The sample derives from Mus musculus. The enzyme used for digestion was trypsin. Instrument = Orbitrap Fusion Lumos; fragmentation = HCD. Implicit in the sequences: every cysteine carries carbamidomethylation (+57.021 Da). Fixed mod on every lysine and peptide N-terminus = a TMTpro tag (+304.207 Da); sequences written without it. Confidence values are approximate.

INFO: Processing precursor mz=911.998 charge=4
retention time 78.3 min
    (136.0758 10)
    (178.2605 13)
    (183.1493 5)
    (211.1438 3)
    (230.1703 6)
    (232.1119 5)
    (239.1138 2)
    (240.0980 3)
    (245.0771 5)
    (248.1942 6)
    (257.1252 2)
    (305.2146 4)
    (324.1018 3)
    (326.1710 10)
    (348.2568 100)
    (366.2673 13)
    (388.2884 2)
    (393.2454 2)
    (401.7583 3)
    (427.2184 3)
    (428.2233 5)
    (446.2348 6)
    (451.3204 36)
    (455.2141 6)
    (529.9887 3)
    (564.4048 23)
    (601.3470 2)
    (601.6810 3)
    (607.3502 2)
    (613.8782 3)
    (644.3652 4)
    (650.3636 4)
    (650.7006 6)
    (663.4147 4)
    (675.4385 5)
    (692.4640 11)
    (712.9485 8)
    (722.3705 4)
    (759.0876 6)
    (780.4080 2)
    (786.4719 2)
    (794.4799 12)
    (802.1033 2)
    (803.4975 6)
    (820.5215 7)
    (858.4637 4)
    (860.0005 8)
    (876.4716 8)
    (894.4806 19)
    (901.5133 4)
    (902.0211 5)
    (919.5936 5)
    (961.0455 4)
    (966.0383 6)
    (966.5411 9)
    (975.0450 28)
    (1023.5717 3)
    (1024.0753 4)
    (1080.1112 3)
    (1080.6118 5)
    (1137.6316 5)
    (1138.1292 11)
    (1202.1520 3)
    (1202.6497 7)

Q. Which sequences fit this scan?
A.
1. KRGFEVVYMTEPIDEYCVQQLK (prob. 0.99)

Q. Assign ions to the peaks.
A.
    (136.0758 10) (immonium Y)
    (178.2605 13) (unassigned)
    (183.1493 5) (PI-CO internal)
    (211.1438 3) (PI internal)
    (230.1703 6) (unassigned)
    (232.1119 5) (unassigned)
    (239.1138 2) (unassigned)
    (240.0980 3) (unassigned)
    (245.0771 5) (DE internal)
    (248.1942 6) (unassigned)
    (257.1252 2) (QQ internal)
    (305.2146 4) (tag ion)
    (324.1018 3) (YC internal)
    (326.1710 10) (PID internal)
    (348.2568 100) (unassigned)
    (366.2673 13) (unassigned)
    (388.2884 2) (unassigned)
    (393.2454 2) (unassigned)
    (401.7583 3) (unassigned)
    (427.2184 3) (unassigned)
    (428.2233 5) (unassigned)
    (446.2348 6) (unassigned)
    (451.3204 36) (y1)
    (455.2141 6) (EPID internal)
    (529.9887 3) (b8³⁺)
    (564.4048 23) (y2)
    (601.3470 2) (unassigned)
    (601.6810 3) (unassigned)
    (607.3502 2) (b10³⁺)
    (613.8782 3) (b5²⁺)
    (644.3652 4) (unassigned)
    (650.3636 4) (b11³⁺)
    (650.7006 6) (b11³⁺ 13C)
    (663.4147 4) (b6²⁺)
    (675.4385 5) (y3-NH3)
    (692.4640 11) (y3)
    (712.9485 8) (b7²⁺)
    (722.3705 4) (unassigned)
    (759.0876 6) (unassigned)
    (780.4080 2) (unassigned)
    (786.4719 2) (unassigned)
    (794.4799 12) (b8²⁺)
    (802.1033 2) (unassigned)
    (803.4975 6) (y4-NH3)
    (820.5215 7) (y4)
    (858.4637 4) (unassigned)
    (860.0005 8) (b9²⁺)
    (876.4716 8) (unassigned)
    (894.4806 19) (unassigned)
    (901.5133 4) (b10-H2O²⁺)
    (902.0211 5) (b10-H2O²⁺ 13C)
    (919.5936 5) (y5)
    (961.0455 4) (unassigned)
    (966.0383 6) (b11-H2O²⁺)
    (966.5411 9) (b11-NH3²⁺)
    (975.0450 28) (b11²⁺)
    (1023.5717 3) (b12²⁺)
    (1024.0753 4) (b12²⁺ 13C)
    (1080.1112 3) (b13²⁺)
    (1080.6118 5) (b13²⁺ 13C)
    (1137.6316 5) (b14²⁺)
    (1138.1292 11) (b14²⁺ 13C)
    (1202.1520 3) (b15²⁺)
    (1202.6497 7) (b15²⁺ 13C)

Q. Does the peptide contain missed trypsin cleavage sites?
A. The sequence shows 2: after K1 and R2.